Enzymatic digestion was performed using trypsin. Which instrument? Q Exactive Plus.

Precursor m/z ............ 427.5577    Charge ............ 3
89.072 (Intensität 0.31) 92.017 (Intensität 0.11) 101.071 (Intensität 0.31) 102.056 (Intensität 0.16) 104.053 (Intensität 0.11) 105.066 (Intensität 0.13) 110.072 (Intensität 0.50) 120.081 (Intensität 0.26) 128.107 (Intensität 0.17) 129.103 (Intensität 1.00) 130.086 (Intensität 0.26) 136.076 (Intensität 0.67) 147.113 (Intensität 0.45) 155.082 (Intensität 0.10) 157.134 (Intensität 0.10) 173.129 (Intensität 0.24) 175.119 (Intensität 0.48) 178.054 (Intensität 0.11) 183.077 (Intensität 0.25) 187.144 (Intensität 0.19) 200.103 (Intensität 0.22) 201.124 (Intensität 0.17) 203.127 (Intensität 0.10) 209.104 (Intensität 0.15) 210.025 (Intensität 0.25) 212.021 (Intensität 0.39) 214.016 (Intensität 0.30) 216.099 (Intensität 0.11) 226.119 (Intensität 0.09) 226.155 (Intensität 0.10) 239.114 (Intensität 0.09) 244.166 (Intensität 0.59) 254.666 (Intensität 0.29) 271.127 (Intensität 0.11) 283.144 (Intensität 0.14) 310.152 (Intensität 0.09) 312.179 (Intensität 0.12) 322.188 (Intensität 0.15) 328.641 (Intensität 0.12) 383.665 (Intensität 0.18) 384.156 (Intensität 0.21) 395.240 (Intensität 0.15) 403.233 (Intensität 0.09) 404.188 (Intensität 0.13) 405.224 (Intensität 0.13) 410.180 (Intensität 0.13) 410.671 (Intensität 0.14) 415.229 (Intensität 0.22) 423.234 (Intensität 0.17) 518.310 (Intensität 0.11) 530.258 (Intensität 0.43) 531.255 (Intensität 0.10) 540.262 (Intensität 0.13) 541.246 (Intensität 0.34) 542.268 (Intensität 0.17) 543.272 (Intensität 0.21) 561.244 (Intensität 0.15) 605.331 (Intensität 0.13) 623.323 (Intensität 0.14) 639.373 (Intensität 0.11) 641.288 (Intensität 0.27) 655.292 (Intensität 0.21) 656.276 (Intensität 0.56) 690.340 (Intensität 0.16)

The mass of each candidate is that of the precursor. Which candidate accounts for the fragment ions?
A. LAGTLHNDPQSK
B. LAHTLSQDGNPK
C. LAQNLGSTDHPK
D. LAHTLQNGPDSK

B
For the b and y ions, the match counts are 1 for A, 7 for B, 2 for C and 3 for D.

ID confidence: 99%
Assigned peaks:
101.071 → immonium Q
110.072 → immonium H
129.103 → y1-H2O
130.086 → y1-NH3
147.113 → y1
157.134 → a2
226.155 → y2-H2O
244.166 → y2
310.152 → AHT internal
312.179 → b6++
322.188 → b3
395.240 → a4
405.224 → b4-H2O
415.229 → y4
423.234 → b4
518.310 → b5-H2O
530.258 → y5
540.262 → y10-NH3++
641.288 → y6-NH3